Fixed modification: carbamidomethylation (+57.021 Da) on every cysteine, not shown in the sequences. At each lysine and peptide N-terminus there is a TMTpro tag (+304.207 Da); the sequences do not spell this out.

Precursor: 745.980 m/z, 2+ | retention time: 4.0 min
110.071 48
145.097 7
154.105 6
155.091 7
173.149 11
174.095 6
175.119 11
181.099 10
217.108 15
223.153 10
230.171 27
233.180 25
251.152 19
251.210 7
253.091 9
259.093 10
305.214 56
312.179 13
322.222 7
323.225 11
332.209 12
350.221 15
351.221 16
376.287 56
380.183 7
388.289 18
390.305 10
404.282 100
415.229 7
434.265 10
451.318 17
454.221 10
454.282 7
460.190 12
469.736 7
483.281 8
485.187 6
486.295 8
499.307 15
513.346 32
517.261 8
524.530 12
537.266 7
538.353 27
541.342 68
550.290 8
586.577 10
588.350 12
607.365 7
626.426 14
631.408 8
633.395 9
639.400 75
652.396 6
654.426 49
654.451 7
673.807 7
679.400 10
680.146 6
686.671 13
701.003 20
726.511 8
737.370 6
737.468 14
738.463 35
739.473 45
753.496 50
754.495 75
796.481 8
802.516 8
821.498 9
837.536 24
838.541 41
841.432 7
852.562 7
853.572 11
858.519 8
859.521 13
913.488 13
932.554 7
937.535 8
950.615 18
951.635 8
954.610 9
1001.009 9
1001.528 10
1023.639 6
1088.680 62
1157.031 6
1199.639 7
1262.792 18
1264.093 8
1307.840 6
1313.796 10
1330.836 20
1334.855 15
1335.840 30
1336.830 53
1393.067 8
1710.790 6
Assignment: VHIVVTSK
Certainty: 99%
Competing matches: n/a
Modified residues: only the fixed ones
Chemical formula: C56[13C]14H121N13[15N]4O17
Calculated mass: 1489.9477 Da
Intensity explained: 40%
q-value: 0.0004
Fragment annotation:
- b1, 404.282
- y3, 639.400
- b2, 541.342
- a1, 376.287
- whole tag, 305.214
- b4, 753.496
- b3, 654.426
- immonium H, 110.071
- y4, 738.463
- a2, 513.346
- y2, 538.353
- y5, 837.536
- y6, 950.615
- y1, 451.318
- internal-HIV, 350.221
- a3, 626.426
- parent-NH3++, 737.468
- b5, 852.562

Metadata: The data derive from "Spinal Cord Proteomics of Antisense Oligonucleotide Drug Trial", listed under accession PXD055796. The material is from Homo sapiens. Sample conditions: run type: fraction series; material: spinal cord tissue; extract: high-pH reversed-phase peptide fraction; fraction: 28. The protease here was trypsin. The fragmentation method was HCD, and the measurements were made on Orbitrap Astral.